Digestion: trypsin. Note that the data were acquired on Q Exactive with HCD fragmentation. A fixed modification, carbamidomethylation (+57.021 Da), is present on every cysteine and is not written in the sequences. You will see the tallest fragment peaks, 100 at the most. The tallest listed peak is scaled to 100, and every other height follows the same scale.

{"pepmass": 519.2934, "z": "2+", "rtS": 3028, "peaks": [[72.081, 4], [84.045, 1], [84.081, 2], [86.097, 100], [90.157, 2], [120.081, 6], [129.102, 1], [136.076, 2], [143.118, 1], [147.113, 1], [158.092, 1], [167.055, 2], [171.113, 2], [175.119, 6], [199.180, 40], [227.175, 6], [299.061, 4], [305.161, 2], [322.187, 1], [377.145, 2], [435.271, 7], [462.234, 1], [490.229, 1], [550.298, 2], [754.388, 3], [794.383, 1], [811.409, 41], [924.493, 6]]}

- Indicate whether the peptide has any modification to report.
  No.

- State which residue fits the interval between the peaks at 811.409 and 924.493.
  The gap is 113.084, which matches leucine or isoleucine (L/I), residue mass 113.084.

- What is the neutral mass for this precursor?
  First m/z − 1.00728, then × 2: 1036.572 Da.

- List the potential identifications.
  1) IIGGFDLFR (confidence 0.99)

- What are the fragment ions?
  175.119 -> y1 +R, 322.187 -> y2 +F, 435.271 -> y3 +L, 550.298 -> y4 +D, 754.388 -> y6 +GF, 811.409 -> y7 +G, 924.493 -> y8 +I, 227.175 -> b2 +II, 158.092 -> y1-NH3, 305.161 -> y2-NH3, 794.383 -> y7-NH3, 199.180 -> a2, 143.118 -> int IG-CO, 171.113 -> int IG, 377.145 -> int GGFD, 86.097 -> immonium L/I, 120.081 -> immonium F

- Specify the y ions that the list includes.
  y1, y2, y3, y4, y6, y7 and y8.